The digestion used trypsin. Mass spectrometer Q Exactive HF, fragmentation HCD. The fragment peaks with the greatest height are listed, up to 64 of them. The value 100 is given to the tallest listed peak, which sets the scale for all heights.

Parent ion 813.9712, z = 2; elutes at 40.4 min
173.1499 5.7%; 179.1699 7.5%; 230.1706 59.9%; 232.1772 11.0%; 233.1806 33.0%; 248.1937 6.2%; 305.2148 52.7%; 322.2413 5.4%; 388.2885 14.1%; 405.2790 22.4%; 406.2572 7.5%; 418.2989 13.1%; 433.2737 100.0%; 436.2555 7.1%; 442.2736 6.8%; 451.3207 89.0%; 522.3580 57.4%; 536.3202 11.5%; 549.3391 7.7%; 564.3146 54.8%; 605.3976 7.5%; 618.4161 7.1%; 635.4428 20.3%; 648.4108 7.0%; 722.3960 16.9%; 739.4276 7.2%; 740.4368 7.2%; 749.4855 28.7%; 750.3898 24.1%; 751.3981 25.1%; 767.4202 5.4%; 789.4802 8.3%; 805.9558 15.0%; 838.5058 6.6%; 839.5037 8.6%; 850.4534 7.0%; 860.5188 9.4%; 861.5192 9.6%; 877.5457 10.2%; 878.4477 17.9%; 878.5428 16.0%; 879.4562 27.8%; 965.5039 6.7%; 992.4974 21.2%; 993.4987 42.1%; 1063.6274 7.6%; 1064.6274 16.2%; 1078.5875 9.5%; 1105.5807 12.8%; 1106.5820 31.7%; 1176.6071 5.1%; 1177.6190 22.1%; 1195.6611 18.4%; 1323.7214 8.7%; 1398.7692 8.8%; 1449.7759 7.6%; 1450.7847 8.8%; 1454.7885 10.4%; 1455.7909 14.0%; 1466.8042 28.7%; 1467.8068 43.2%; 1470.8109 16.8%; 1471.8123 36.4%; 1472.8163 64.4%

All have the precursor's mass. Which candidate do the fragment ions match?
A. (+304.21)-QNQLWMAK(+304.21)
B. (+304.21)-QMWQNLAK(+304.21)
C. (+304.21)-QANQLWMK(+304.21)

B, (+304.21)-QMWQNLAK(+304.21).

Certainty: 99%
Ions assigned:
451.32  y1
522.36  y2
635.44  y3
749.49  y4
877.55  y5
1063.63  y6
433.27  b1
564.31  b2
750.39  b3
878.45  b4
992.50  b5
1105.58  b6
1176.61  b7
618.42  y3-17
860.52  y5-17
405.28  a1
536.32  a2
722.40  a3
850.45  a4
305.21  intact tag
861.52  y5-17 isotope